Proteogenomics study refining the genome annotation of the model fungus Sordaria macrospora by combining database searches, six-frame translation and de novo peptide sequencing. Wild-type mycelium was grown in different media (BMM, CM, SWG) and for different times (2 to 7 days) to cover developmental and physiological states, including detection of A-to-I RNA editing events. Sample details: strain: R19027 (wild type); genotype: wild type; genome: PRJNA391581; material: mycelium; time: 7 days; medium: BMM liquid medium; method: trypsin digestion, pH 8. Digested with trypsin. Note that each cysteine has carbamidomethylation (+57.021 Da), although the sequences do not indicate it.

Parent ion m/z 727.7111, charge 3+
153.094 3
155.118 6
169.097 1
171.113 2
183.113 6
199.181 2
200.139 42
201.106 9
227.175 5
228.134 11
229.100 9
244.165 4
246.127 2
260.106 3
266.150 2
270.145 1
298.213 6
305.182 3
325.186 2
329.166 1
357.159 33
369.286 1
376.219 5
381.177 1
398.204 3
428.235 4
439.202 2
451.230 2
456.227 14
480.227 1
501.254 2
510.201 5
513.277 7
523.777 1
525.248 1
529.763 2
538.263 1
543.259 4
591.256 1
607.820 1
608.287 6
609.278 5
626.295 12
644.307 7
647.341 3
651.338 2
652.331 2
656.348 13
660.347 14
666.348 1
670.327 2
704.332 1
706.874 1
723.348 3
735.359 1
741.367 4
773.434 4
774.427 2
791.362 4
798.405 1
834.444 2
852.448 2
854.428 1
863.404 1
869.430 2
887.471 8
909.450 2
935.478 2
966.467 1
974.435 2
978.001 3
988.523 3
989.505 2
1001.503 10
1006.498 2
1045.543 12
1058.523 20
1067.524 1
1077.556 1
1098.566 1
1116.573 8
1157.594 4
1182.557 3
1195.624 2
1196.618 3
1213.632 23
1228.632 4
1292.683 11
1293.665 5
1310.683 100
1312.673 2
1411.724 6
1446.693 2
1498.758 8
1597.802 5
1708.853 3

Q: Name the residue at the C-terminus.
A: That is lysine (K).

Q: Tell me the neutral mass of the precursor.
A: 2180.111 Da, from (m/z − 1.00728) × 3.

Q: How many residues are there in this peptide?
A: Its length is 21 residues.

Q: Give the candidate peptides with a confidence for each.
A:
  NIPMQVSTPPAGTNIFHAGTK (prob. 99%)

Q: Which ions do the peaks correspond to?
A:
1310.683 y13
200.139 a2
357.159 int PMQ
1213.632 y12
660.347 y6
456.227 b4
1045.543 y10
1292.683 y13-H2O
228.134 b2
201.106 int PM-CO
229.100 int PM
1116.573 y11
1498.758 y15
887.471 y8
513.277 y5
644.307 int PMQVST
1411.724 y14
376.219 y4
1293.665 y13-NH3
428.235 a4
543.259 int PMQVS
773.434 y7
741.367 y15-NH3 2+
260.106 int MQ
1708.853 y17-NH3
153.094 y3 2+
988.523 y9
1196.618 y12-NH3
305.182 y3
1195.624 y12-H2O
266.150 int PPA
439.202 b4-NH3
325.186 b3
1098.566 y11-H2O
538.263 int PPAGTN
169.097 int PA

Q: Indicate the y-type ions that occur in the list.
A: y3, y4, y5, y6, y7, y8, y9, y10, y11, y12, y13, y14 and y15.